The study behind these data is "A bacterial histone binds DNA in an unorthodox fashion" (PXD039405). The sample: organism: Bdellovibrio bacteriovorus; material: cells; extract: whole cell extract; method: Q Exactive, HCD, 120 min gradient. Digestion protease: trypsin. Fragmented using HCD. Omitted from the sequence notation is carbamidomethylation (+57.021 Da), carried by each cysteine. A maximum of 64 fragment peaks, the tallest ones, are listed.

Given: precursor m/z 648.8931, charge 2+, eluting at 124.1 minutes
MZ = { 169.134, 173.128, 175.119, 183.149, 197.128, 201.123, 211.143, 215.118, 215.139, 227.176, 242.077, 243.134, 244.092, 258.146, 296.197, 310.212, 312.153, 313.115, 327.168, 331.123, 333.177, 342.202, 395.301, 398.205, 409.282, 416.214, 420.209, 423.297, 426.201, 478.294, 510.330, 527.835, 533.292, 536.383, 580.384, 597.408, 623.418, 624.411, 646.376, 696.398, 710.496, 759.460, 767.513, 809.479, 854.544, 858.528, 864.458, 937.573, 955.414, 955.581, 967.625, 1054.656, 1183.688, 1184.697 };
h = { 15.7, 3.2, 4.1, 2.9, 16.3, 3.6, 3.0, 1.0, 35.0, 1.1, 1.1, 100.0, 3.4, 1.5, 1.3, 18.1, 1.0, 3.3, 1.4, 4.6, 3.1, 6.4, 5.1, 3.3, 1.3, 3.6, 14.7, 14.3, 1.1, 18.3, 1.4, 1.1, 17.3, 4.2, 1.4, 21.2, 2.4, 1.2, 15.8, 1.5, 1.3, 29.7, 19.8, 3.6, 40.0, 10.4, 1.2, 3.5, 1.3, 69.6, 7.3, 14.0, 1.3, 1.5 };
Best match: IEVPVLIISGEK
Confidence: 99%
Elemental formula: C60H105N13O18 | Mass error: +1.2 ppm | Matched intensity: 75% | Cleavages seen: 9 of 11 | Measured neutral mass: 1295.772 Da
Peak identities: internal VP-CO 169.134 | internal IS-CO 173.128 | internal VP 197.128 | internal IS 201.123 | a2 215.139 | internal LI 227.176 | b2 243.134 | y2-H2O 258.146 | internal VPV 296.197 | internal PVL 310.212 | y3 333.177 | b3 342.202 | internal VPVL 409.282 | y4 420.209 | internal PVLI 423.297 | y9 2+ 478.294 | y5 533.292 | internal PVLII 536.383 | y6 646.376 | y7 759.460 | y8 858.528 | y9-H2O 937.573 | y9 955.581 | y10 1054.656 | y11 1183.688 | y11 iso1 1184.697
Probable second peptide in the scan: AGDSLSGLPLLVR, 2+, precursor 649.38. Ions: y1 175.119 | b3 244.092 | b4 331.123 | y5 597.408 | y6 710.496 | y7 767.513 | y8 854.544 | y9 967.625